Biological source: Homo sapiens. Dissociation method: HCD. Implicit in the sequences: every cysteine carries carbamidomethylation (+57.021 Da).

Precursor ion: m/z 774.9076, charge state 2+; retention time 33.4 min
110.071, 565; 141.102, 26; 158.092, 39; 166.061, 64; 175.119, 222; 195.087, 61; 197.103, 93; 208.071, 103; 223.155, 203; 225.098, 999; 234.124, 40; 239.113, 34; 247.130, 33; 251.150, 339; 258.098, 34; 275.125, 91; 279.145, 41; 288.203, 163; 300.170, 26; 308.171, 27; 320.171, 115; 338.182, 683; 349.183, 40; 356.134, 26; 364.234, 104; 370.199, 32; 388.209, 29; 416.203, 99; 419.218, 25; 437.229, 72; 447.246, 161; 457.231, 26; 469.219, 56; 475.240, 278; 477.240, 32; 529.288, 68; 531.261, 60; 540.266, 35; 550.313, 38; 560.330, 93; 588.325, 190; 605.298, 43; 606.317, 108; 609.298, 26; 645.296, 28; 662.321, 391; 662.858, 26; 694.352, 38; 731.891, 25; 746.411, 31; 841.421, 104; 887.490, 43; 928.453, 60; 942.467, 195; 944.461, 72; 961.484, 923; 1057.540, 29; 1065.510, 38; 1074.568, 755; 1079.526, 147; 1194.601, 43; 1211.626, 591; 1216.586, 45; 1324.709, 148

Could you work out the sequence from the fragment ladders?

Precursor record: m/z 774.9076 | charge 2+ | neutral mass 1547.801 Da.

y ladder, read from the C-terminal end, beginning with water plus a proton (19.018):
y1 175.119: +156.101 = R
y3 349.183: +174.064 = a mass that would fit S + S
y4 477.240: +128.057 = Q
y5 605.298: +128.058 = Q
y6 662.321: +57.023 = G
y8 961.484: +299.163 = a gap that may be L/I + W (this step gives no order)
y9 1074.568: +113.084 = L/I
y10 1211.626: +137.058 = H
y11 1324.709: +113.083 = L/I
Step from the last y ion to MH+: 224.10 = a gap that may be H + S (this step gives no order)

Reading from the N-terminal end, the b series starts at a proton (1.007):
b2 225.098: +224.091 = a gap that may be H + S (this step gives no order)
b3 338.182: +113.084 = L/I
b4 475.240: +137.058 = H
b5 588.325: +113.085 = L/I
b7 887.490: +299.165 = a gap that may be L/I + W (this step gives no order)

Sequence with mass gaps: [224.091]LHL[299.165]GQQ[174.064]R. L = Leu or Ile.

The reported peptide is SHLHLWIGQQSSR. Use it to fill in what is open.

SH accounts for the 224.091 gap (calc. 224.091).
WI accounts for the 299.165 gap (calc. 299.163).
SS accounts for the 174.064 gap (calc. 174.064).
Its calculated mass is 1547.796 Da, and the precursor gives 1547.801.

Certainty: 0.99
Assignments: 175.119 -> y_1, 349.183 -> y_3, 477.240 -> y_4, 605.298 -> y_5, 662.321 -> y_6, 388.209 -> y_7(2+), 961.484 -> y_8, 1074.568 -> y_9, 1211.626 -> y_10, 606.317 -> y_10(2+), 1324.709 -> y_11, 662.858 -> y_11(2+), 225.098 -> b_2, 338.182 -> b_3, 475.240 -> b_4, 588.325 -> b_5, 887.490 -> b_7, 158.092 -> y_1-NH3, 645.296 -> y_6-NH3, 944.461 -> y_8-NH3, 1057.540 -> y_9-NH3, 1194.601 -> y_10-NH3, 320.171 -> b_3-H2O, 457.231 -> b_4-H2O, 197.103 -> a_2, 447.246 -> a_4, 560.330 -> a_5, 223.155 -> HL-CO internal, 251.150 -> HL internal, 300.170 -> LW internal, 364.234 -> LHL internal, 437.229 -> HLW internal, 550.313 -> LHLW internal, 110.071 -> imm(H)